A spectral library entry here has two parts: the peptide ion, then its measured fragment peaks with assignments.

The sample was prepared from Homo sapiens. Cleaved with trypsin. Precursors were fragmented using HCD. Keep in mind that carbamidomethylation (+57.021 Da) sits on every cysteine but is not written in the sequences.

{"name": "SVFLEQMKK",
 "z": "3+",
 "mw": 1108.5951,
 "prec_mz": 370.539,
 "peak_list": [[84.0448,49,"imm(E-H2O)"],[84.0813,152,"imm(K-NH3)"],[86.0969,552,"imm(L/I)"],[87.0558,87],[101.0712,25,"imm(Q)"],[102.0552,37,"imm(E)"],[104.0530,26,"imm(M)"],[110.0715,87],[114.0915,111],[115.0868,20],[116.0709,17],[120.0809,924,"imm(F)"],[129.0657,15],[129.1022,298,"y1-H2O"],[130.0862,79,"y1-NH3"],[133.0428,16],[136.0756,62],[141.1019,28],[147.1126,107,"y1"],[157.1333,29],[159.1127,999,"a2"],[171.0762,15],[173.1284,30],[175.1190,71],[177.1019,17],[185.1284,25],[187.1075,116,"b2"],[197.1286,15],[199.1805,47],[215.1391,33,"LE-CO internal"],[219.1490,28],[227.1756,21],[233.1645,367,"FL-CO internal"],[240.0974,28,"EQ-H2O internal"],[243.1337,19,"LE internal"],[244.1653,40],[251.1498,27],[257.1609,53],[257.1958,15,"y2-H2O"],[258.1095,53,"EQ internal"],[260.1422,75,"MK internal"],[261.1605,72,"FL internal"],[275.2072,76,"y2"],[288.2029,17],[323.1720,29,"y5-H2O 2+"],[385.2585,21],[388.7199,54,"y6 2+"],[390.2013,16,"FLE internal"],[402.2469,35],[406.2484,60,"y3"],[416.2606,21],[440.2610,34],[441.2666,40],[462.2537,70,"y7 2+"],[498.3437,24],[513.3165,49],[516.2976,32,"y4-H2O"],[517.2853,38],[534.3060,59,"y4"],[535.3204,15],[628.3146,15],[645.3380,86,"y5-H2O"],[663.3483,299,"y5"],[776.4317,139,"y6"]]}
P(correct): 0.99

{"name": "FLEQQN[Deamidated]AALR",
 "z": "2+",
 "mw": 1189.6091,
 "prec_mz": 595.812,
 "peak_list": [[120.0806,750,"imm(F)"],[129.0656,61],[129.1023,81],[136.0756,151],[147.1125,48],[175.1190,275,"y1"],[185.1280,34,"AL internal"],[210.0254,33],[212.1026,37],[215.1384,100,"LE-CO internal"],[217.1367,132],[219.1324,37],[223.1076,135],[232.1404,78],[233.1646,999,"a2"],[240.0977,135,"EQ-H2O internal"],[243.1337,48,"LE internal"],[244.1651,32],[245.1315,50],[249.1598,71],[258.1078,64,"EQ internal"],[261.1595,312,"b2"],[262.1393,40],[271.1760,38,"y2-NH3"],[272.1720,76],[277.1544,47],[288.2020,85,"y2"],[303.1777,44],[331.1971,59],[359.2393,166,"y3"],[368.1562,51],[371.1914,35,"LEQ internal"],[387.9550,32],[390.2002,54,"b3"],[392.2082,115],[430.2770,383,"y4"],[466.1552,42],[483.1800,45],[529.2731,102],[545.3035,336,"y5"],[554.2186,52],[613.3221,33],[631.1263,34],[656.3312,75,"y6-NH3"],[673.3623,378,"y6"],[693.3640,37],[723.3696,42],[772.3916,30],[783.4054,66],[784.3952,158,"y7-NH3"],[792.9979,35],[801.4202,509,"y7"],[843.4479,65],[873.4448,71],[895.4147,59],[912.4505,172,"y8-H2O"],[913.4276,62,"y8-NH3"],[930.4628,805,"y8"],[938.4612,35],[939.4631,55],[943.4691,56],[944.4748,70],[1043.5480,145,"y9"],[1168.3669,32]]}
P(correct): 0.99

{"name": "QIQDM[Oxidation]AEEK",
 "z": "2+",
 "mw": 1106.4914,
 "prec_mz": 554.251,
 "peak_list": [[101.0704,242,"a1"],[121.7213,53],[129.0652,155],[129.1017,364,"y1-H2O"],[130.0856,84,"y1-NH3"],[134.3012,48],[135.2197,43],[142.3525,49],[147.1121,193,"y1"],[155.1275,50],[155.2060,51],[169.1332,64],[174.3579,53],[177.4896,48],[180.9341,56],[196.1433,183],[197.1274,779],[210.9606,56],[214.1539,684,"a2"],[224.1384,70,"b2-H2O"],[225.1210,138,"b2-NH3"],[240.0921,48],[242.1470,132,"b2"],[258.1434,166,"y2-H2O"],[263.0715,62],[276.1536,357,"y2"],[337.9123,51],[353.1779,113,"b3-NH3"],[357.0639,49],[374.1010,164],[393.1675,94],[393.6642,59],[405.2007,126],[413.8966,51],[424.6743,106,"y7-H2O 2+"],[432.6881,60],[468.2046,80,"b4-NH3"],[476.2320,226,"y4"],[494.7462,55],[513.2453,567],[513.7402,161],[536.2415,61],[545.2437,999,"precursor-H2O 2+"],[559.2809,85],[623.2642,179,"y5"],[653.1624,67],[674.2978,241,"y6-CH4SO"],[685.3046,72],[707.5654,53],[738.2935,494,"y6"],[785.3351,140],[785.8680,65],[795.4257,49],[802.3528,220,"y7-CH4SO"],[814.3276,145,"b7-H2O"],[849.3246,456,"y7-NH3"],[866.3517,644,"y7"],[879.3890,71],[893.7802,69],[908.6334,59],[943.3737,63,"b8-H2O"]]}
P(correct): 0.99

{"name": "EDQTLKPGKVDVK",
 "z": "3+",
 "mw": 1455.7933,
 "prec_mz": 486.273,
 "peak_list": [[101.0707,223,"imm(Q)"],[102.0547,348,"a1"],[112.0756,356],[120.0807,335],[129.1022,999,"y1-H2O"],[130.0857,176,"y1-NH3"],[136.0754,193],[147.1128,425,"y1"],[175.1188,86],[181.0615,171],[185.0926,97],[187.1429,75],[199.0713,191],[203.1178,78],[212.1013,47],[214.0864,205],[217.0808,125,"a2"],[227.0664,370,"b2-H2O"],[242.1856,119,"LK internal"],[244.0925,158,"DQ internal"],[245.0771,47,"b2"],[246.1818,698,"y2"],[283.1777,85,"KPG internal"],[295.1114,66],[327.1286,103],[345.1399,72,"a3"],[347.1940,50],[355.1257,174,"b3-H2O"],[371.7266,354,"y7 2+"],[386.6900,68],[399.2405,186],[435.7750,251,"y8 2+"],[438.1611,122],[443.2378,57],[453.7327,175],[454.7299,150],[456.1741,198,"b4-H2O"],[460.2739,90,"y4"],[474.5915,110],[475.2725,76],[475.7712,104],[480.2674,134,"precursor-H2O 3+"],[492.3180,82,"y9 2+"],[497.2711,265,"PGKVD internal"],[542.8395,284,"y10 2+"],[547.3111,72],[557.8179,69],[558.3213,107],[565.2721,73],[596.3433,127,"PGKVDV internal"],[597.3168,116,"b11-H2O 2+"],[598.3586,387,"y11-NH3 2+"],[606.3222,89,"b11 2+"],[606.8724,110,"y11 2+"],[615.3375,134],[625.3721,135],[658.8478,502],[664.3879,109,"y12 2+"],[664.8884,112,"y12 2+ isotope"],[676.3523,237],[728.2097,49],[742.4455,635,"y7"],[839.4988,68],[870.5466,93,"y8"]]}
P(correct): 0.99

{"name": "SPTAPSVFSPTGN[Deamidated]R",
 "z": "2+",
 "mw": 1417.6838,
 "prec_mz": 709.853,
 "peak_list": [[113.1006,15],[120.0814,15,"imm(F)"],[155.0817,22,"TA-H2O internal"],[157.0972,259,"a2"],[158.0924,15,"y1-NH3"],[167.0817,128,"b2-H2O"],[171.1129,27,"PT-CO internal"],[173.0920,16,"TA internal"],[175.1190,198,"y1"],[178.0973,16],[181.0973,185,"PT-H2O internal"],[185.0921,252,"b2"],[199.1070,27,"PT internal"],[213.9924,18],[220.1084,52],[224.1027,179],[238.1189,24,"APS-H2O internal"],[242.1132,94],[250.1188,538],[252.1342,155,"PTA-H2O internal"],[256.1285,21,"APS internal"],[266.1501,105,"PSV-H2O internal"],[268.1293,646,"b3-H2O"],[270.1441,25,"PTA internal"],[272.1360,42,"y2-H2O"],[284.1605,67,"PSV internal"],[286.1392,159,"b3"],[290.1438,33,"y2"],[294.1456,17],[295.1400,46],[305.9907,79],[311.1715,73],[313.1506,27],[321.1562,377],[329.1810,86,"a4"],[337.0226,112],[339.1668,379,"b4-H2O"],[357.1768,151,"b4"],[403.2349,16],[436.2122,15],[452.3808,21],[452.4329,17],[518.2618,15,"PSVFS internal"],[531.7663,26,"y10 2+"],[544.2841,27],[545.2685,186,"y5"],[608.7984,18,"y12-H2O 2+"],[631.3170,59],[632.2985,235,"y6"],[677.5815,15],[778.3877,65],[779.3694,395,"y7"],[877.4546,22],[878.4407,84,"y8"],[964.4858,17],[965.4680,125,"y9"],[967.4623,15],[1044.5040,80,"y10-H2O"],[1061.5334,220],[1062.5239,999,"y10"],[1132.5743,18],[1133.5676,97,"y11"],[1234.6057,74,"y12"],[1240.0203,15]]}
P(correct): 0.90